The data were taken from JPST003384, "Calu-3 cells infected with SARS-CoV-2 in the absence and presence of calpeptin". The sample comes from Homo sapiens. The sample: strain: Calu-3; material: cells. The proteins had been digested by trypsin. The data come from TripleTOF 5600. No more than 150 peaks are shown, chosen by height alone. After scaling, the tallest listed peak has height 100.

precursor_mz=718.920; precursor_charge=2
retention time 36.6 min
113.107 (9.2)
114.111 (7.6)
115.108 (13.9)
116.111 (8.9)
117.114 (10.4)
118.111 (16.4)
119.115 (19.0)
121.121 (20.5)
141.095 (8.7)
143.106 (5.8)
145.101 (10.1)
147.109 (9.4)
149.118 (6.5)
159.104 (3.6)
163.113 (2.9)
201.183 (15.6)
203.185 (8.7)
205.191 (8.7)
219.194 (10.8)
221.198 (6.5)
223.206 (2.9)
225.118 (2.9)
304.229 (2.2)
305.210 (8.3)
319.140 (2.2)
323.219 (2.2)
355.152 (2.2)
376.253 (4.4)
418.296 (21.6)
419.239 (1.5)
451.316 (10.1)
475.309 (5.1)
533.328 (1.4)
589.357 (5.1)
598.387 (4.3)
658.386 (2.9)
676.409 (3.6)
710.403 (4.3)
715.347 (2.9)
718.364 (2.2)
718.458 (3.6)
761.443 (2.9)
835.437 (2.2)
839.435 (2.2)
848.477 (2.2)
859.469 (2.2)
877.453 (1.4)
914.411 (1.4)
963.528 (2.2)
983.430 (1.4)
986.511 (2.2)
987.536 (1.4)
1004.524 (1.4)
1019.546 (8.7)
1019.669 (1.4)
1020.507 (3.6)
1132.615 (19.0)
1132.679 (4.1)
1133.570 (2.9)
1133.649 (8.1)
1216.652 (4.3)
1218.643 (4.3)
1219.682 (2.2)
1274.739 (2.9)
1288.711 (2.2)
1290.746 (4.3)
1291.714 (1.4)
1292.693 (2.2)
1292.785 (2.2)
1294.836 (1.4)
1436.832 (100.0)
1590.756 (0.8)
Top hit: (itraq8)-IGNSYFK(itraq8)
Match probability: 0.98
Molecular formula: C53[13C]14H105N15[15N]2O17 | Calculated monoisotopic mass: 1435.8285 Da | Intensity explained: 57% | Backbone bonds with an ion: 6 of 6 | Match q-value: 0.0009 | Protein match: Stress-induced-phosphoprotein 1 (STIP1, P31948) | Location: 306-312 | Taxon: Homo sapiens | Measured neutral mass: 1435.825 Da
Interpreted peaks:
- reporter ion, 113.107
- reporter ion, 114.111
- reporter ion, 115.108
- reporter ion, 116.111
- reporter ion, 117.114
- reporter ion, 118.111
- reporter ion, 119.115
- reporter ion, 121.121
- whole tag, 305.210
- b(1), 418.296
- y(1), 451.316
- b(2), 475.309
- b(3), 589.357
- y(2), 598.387
- b(4)-H2O, 658.386
- precursor-NH3 2+, 710.403
- y(3), 761.443
- b(5), 839.435
- y(4), 848.477
- b(6), 986.511
- y(6), 1019.546
- precursor, 1436.832